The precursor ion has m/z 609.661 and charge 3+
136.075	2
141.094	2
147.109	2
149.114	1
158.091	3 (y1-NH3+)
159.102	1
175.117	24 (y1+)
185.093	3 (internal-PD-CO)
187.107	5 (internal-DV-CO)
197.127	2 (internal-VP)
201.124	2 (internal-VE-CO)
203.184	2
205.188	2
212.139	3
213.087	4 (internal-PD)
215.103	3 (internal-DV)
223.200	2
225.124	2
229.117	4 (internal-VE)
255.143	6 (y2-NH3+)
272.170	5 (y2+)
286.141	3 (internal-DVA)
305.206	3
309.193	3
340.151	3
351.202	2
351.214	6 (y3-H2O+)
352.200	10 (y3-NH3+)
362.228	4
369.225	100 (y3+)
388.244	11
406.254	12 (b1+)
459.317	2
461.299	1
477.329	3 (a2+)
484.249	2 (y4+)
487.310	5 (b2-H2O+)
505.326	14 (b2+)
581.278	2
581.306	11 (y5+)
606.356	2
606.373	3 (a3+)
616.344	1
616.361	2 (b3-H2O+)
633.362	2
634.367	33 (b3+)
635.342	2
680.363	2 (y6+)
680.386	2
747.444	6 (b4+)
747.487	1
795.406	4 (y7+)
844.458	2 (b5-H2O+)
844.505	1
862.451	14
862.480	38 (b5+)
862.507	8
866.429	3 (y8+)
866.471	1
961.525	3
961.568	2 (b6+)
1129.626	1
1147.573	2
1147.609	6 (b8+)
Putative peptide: [iTRAQ8plex]-TVELDVADVPDPPR
Confidence: 0.99
Modified residues: an iTRAQ 8-plex tag on the N-terminus
Monoisotopic mass: 1825.9728 Da
Explained intensity: 78%
Precursor neutral mass: 1825.961 Da

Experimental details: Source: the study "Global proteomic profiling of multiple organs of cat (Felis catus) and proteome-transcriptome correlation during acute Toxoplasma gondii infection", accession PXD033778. Sample origin: Felis catus. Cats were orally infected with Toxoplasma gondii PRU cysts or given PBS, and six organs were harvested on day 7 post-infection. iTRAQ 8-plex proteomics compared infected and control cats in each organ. Sample conditions: time: 7 days post-infection. The proteins had been digested by trypsin. Instrument: TripleTOF 5600.